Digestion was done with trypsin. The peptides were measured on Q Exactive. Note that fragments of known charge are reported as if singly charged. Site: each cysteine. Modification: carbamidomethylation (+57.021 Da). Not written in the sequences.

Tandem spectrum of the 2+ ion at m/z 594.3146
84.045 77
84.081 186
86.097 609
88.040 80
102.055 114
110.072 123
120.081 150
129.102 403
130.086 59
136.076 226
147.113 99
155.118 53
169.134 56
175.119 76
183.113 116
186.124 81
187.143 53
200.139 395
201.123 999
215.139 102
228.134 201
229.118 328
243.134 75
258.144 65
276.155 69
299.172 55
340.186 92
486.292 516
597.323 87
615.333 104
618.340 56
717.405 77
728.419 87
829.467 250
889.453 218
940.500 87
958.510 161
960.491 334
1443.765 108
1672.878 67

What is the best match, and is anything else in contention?
NLAGDVCAIVR [90%]

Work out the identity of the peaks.
L/I immonium at 86.10 | D immonium at 88.04 | y(1) at 175.12 | a(2) at 200.14 | b(2) at 228.13 | b(3) at 299.17 | y(5) at 618.34 | y(6) at 717.41 | y(8) at 889.45 | y(9) at 960.49
Another precursor seems to contribute: DLETLEPLEK, charge 2, m/z 593.81; its peaks: y(1) at 147.11 | b(2) at 229.12 | y(2) at 276.16 | y(4) at 486.29 | y(5) at 615.33 | y(6) at 728.42 | y(7) at 829.47 | y(8) at 958.51